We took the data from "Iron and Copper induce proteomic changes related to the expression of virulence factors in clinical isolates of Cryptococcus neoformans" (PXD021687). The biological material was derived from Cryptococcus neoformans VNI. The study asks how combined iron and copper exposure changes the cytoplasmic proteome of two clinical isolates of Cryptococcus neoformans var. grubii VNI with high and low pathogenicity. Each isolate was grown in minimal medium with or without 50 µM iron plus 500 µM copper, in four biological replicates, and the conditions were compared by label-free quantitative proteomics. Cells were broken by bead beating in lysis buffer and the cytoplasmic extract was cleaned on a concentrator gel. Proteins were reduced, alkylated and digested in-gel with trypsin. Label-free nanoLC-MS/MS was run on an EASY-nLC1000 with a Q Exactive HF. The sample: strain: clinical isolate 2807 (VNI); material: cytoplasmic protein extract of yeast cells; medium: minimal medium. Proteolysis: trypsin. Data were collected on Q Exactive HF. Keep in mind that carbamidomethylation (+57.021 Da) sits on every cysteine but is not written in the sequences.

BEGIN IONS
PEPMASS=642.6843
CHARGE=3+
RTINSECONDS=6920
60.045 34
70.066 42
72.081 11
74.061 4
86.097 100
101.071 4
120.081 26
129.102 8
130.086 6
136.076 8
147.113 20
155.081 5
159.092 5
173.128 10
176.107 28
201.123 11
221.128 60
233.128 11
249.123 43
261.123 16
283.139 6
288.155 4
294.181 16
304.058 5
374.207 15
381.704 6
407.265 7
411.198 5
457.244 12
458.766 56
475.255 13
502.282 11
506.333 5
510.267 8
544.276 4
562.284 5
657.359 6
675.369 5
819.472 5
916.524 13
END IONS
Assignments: y(1) (147.113); y(1)++ (74.061); y(2) (294.181); y(3) (407.265); y(4) (506.333); y(7) (819.472); y(8) (916.524); y(8)++ (458.766); y(9)++ (502.282); b(2) (249.123); y(1)-H2O (129.102); y(1)-NH3 (130.086); a(2) (221.128); int. PG (155.081); int. SL-CO (173.128); int. SL (201.123); int. PY-CO (233.128); int. PY (261.123); int. PGQ (283.139); int. SLS (288.155); int. PYL (374.207); int. PGQQ (411.198); int. TPYL (475.255); int. PGQQV (510.267); int. PYLTS (562.284); int. PYLTSL (675.369); immonium S (60.045); immonium P (70.066); immonium V (72.081); immonium L/I (86.097); immonium Q (101.071); immonium F (120.081); immonium Y (136.076)
Best match: FTPYLTSLSPGQQVLFK
Confidence: 99%
Mods: none
Calculated mass: 1925.0299 Da
Precursor mass error: +0.6 ppm
Source protein: cytochrome-b5 reductase (CNAG_05462, J9VWT4)
Position in protein: 182-198
Precursor neutral mass: 1925.031 Da
Stretches of unproven order: F1-T2, P3-L8, G11-Q13